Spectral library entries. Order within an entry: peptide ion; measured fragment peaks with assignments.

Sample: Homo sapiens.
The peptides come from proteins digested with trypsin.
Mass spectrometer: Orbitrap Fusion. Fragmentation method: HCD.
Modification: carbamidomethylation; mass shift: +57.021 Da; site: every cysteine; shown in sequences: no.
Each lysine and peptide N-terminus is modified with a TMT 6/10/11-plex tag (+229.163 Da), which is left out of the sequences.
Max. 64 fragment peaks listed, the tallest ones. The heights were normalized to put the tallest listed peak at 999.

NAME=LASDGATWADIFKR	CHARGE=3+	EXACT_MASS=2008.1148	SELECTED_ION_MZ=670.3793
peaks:
[120.081, 75] "Imm-F"
[159.092, 384] "Imm-W"
[173.453, 70]
[173.462, 131]
[175.119, 281] "y1"
[230.170, 534] "cleaved tag"
[248.181, 58]
[315.259, 114] "a1"
[343.254, 276] "b1"
[376.275, 90]
[396.768, 946] "y4(2+)"
[414.291, 173] "b2"
[454.281, 55] "y5(2+)"
[501.323, 53] "b3"
[507.266, 50]
[515.351, 85] "y2-17"
[582.840, 72] "y7(2+)"
[611.380, 42]
[616.351, 397] "b4"
[619.417, 48]
[633.363, 80] "y8(2+)"
[638.414, 40]
[655.706, 99]
[662.421, 175] "y3-17"
[664.376, 168] "parent-18(3+)"
[673.372, 151] "b5"
[679.444, 73] "y3"
[697.394, 523] "y10(2+)"
[700.428, 39]
[716.418, 53] "a6"
[744.410, 305] "b6"
[755.411, 60]
[775.505, 60] "y4-17"
[792.531, 136] "y4"
[798.422, 156] "y12(2+)"
[801.431, 55]
[807.505, 58]
[817.459, 46] "a7"
[827.448, 145] "b7-18"
[833.943, 358] "y13(2+)"
[845.457, 405] "b7"
[856.085, 43]
[877.464, 55]
[886.480, 41]
[890.488, 126]
[890.985, 177]
[891.528, 53]
[905.006, 41]
[907.556, 115] "y5"
[917.488, 57]
[918.003, 205] "b13(2+)"
[926.003, 275]
[926.503, 731]
[927.005, 999]
[961.568, 106] "y6-17"
[973.515, 38]
[978.595, 152] "y6"
[1031.534, 50] "b8"
[1102.569, 51] "b9"
[1164.673, 79] "y7"
[1217.600, 397] "b10"
[1239.656, 46]
[1265.716, 69] "y8"
[1700.880, 48]
END
Reliability: firm

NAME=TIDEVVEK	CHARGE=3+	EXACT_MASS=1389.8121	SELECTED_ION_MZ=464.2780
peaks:
[102.055, 106] "Imm-E"
[110.071, 50]
[120.081, 76]
[136.075, 72]
[149.530, 37]
[149.536, 60]
[149.542, 47]
[149.549, 162]
[149.556, 47]
[149.563, 49]
[149.569, 31]
[149.575, 22]
[171.149, 26]
[173.453, 24]
[173.462, 71]
[175.119, 60]
[201.123, 36] "int(ID-28)"
[223.064, 26]
[229.118, 37] "int(ID)"
[230.170, 234] "cleaved tag"
[244.157, 59] "y2-18(2+)"
[245.076, 32] "int(DE)"
[248.180, 145]
[273.212, 22]
[301.207, 22]
[331.217, 41] "b1"
[345.197, 65]
[359.028, 46]
[361.026, 174]
[365.237, 27]
[375.273, 29]
[376.275, 633] "y1"
[416.270, 22]
[431.086, 75]
[444.303, 69] "b2"
[448.276, 74]
[473.329, 56]
[475.345, 52]
[487.308, 123] "y2-18"
[489.360, 47]
[490.320, 23]
[505.318, 788] "y2"
[537.318, 41]
[543.320, 28]
[545.313, 142]
[559.328, 372] "b3"
[567.002, 23]
[567.335, 39]
[583.298, 77]
[590.369, 62]
[604.387, 359] "y3"
[606.307, 36]
[611.338, 42]
[658.402, 60]
[660.377, 170] "a4"
[687.373, 24]
[688.372, 999] "b4"
[703.458, 22] "y4"
[759.445, 92] "a5"
[770.362, 26]
[783.387, 36]
[787.439, 397] "b5"
[886.508, 27] "b6"
[902.468, 36]
END
Reliability: firm

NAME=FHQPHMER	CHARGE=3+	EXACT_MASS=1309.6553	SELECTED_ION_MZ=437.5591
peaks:
[101.071, 257] "Imm-Q"
[102.055, 34] "Imm-E"
[110.071, 670] "Imm-H"
[112.087, 47] "Imm-R-17"
[116.071, 40]
[120.081, 30] "Imm-F"
[155.093, 43]
[158.092, 49] "y1-17"
[166.061, 78]
[173.150, 29]
[173.452, 28]
[173.461, 101]
[175.119, 397] "y1"
[193.108, 28]
[207.124, 145] "int(PH-28)"
[208.108, 51]
[209.092, 30]
[230.170, 448] "cleaved tag"
[235.119, 309] "int(PH)"
[243.655, 395]
[247.197, 48]
[248.181, 221]
[257.652, 135] "b2(2+)"
[259.196, 38]
[261.090, 30] "int(ME)"
[266.124, 43] "int(HQ)"
[266.166, 442]
[269.106, 90] "int(HM)"
[276.179, 126]
[286.634, 356] "y4(2+)"
[304.161, 112] "y2"
[307.684, 71]
[321.681, 228] "b3(2+)"
[335.161, 168] "y5(2+)"
[346.151, 55]
[347.697, 59]
[349.244, 197] "a1"
[366.159, 36] "int(PHM)"
[376.275, 106]
[377.238, 755] "b1"
[390.184, 47] "y6-18(2+)"
[390.676, 70] "y6-17(2+)"
[416.226, 84]
[418.175, 43] "y3-17"
[424.739, 52]
[430.223, 61] "b5-17(2+)"
[431.883, 212] "parent-17(3+)"
[435.202, 463] "y3"
[450.200, 162]
[466.285, 36]
[486.303, 345] "a2"
[489.360, 37]
[512.228, 47]
[513.297, 29]
[514.297, 889] "b2"
[531.324, 115]
[555.233, 101] "y4-17"
[572.261, 507] "y4"
[614.361, 87] "a3"
[642.357, 253] "b3"
[652.288, 91] "y5-17"
[669.314, 999] "y5"
[780.346, 125] "y6-17"
[797.371, 45] "y6"
END
Reliability: firm

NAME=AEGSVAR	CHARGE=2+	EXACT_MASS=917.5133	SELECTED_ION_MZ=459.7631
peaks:
[110.071, 62]
[112.087, 109] "Imm-R-17"
[114.066, 69]
[115.087, 63]
[116.071, 74]
[149.045, 52]
[157.108, 55] "y1-18"
[158.092, 257] "y1-17"
[167.055, 121]
[173.459, 117]
[175.119, 999] "y1"
[221.084, 41]
[225.043, 198]
[229.130, 183] "y2-17"
[230.170, 375] "cleaved tag"
[232.140, 129]
[239.095, 155]
[246.156, 43] "y2"
[248.181, 51]
[272.172, 179]
[273.212, 130] "a1"
[295.103, 42]
[299.062, 133]
[301.207, 213] "b1"
[381.222, 54]
[398.021, 39]
[402.254, 54] "a2"
[417.246, 68]
[429.256, 111]
[430.250, 122] "b2"
[431.207, 78]
[438.263, 47]
[438.759, 62]
[444.760, 37]
[450.268, 60]
[450.760, 359] "parent-18(2+)"
[484.272, 45]
[487.272, 81] "b3"
[489.278, 241] "y5"
[501.299, 38]
[532.274, 38]
[546.308, 73] "a4"
[556.293, 105] "b4-18"
[558.291, 58]
[574.304, 663] "b4"
[618.266, 124]
[618.322, 147] "y6"
[645.377, 211] "a5"
[647.302, 146]
[655.362, 95] "b5-18"
[659.338, 49]
[673.372, 605] "b5"
[687.334, 118]
[689.359, 181]
[716.419, 40] "a6"
[726.400, 37] "b6-18"
[743.360, 67]
[743.428, 45]
[744.416, 342] "b6"
[746.381, 63]
[760.400, 424]
[761.397, 717]
[763.410, 475]
[764.407, 569]
END
Reliability: firm

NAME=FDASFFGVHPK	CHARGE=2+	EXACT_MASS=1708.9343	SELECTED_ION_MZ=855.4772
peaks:
[110.071, 80] "Imm-H"
[120.081, 30] "Imm-F"
[136.076, 39]
[173.149, 21]
[173.453, 29]
[173.463, 33]
[175.119, 21]
[176.159, 24]
[201.123, 42]
[213.124, 29]
[229.082, 26]
[230.170, 330] "cleaved tag"
[248.180, 43]
[316.202, 22]
[349.243, 30] "a1"
[376.276, 175] "y1"
[377.238, 62] "b1"
[472.327, 26]
[473.328, 999] "y2"
[489.360, 28]
[492.265, 220] "b2"
[539.338, 38]
[563.302, 73] "b3"
[592.377, 26] "y3-18"
[610.389, 134] "y3"
[620.401, 22]
[650.335, 108] "b4"
[691.439, 22]
[751.414, 31]
[766.479, 70] "y5"
[769.408, 39] "a5"
[776.911, 43]
[779.395, 21] "b5-18"
[797.404, 106] "b5"
[834.391, 23]
[838.452, 29]
[846.468, 50] "parent-18(2+)"
[846.973, 84] "parent-18(2+) M+1"
[903.519, 26]
[913.548, 62] "y6"
[916.481, 29] "a6"
[925.483, 56]
[944.472, 97] "b6"
[1001.493, 276] "b7"
[1060.612, 23] "y7"
[1072.568, 88] "a8"
[1080.489, 25]
[1100.561, 308] "b8"
[1135.617, 99]
[1147.646, 39] "y8"
[1193.625, 22]
[1209.625, 84] "a9"
[1218.684, 64] "y9"
[1237.620, 239] "b9"
[1250.641, 21]
[1333.713, 41] "y10"
[1334.711, 42] "y10 M+1"
[1352.681, 27]
[1480.779, 25]
[1481.788, 35]
[1535.795, 25]
[1551.819, 65]
[1552.818, 206]
[1671.778, 30]
END
Reliability: firm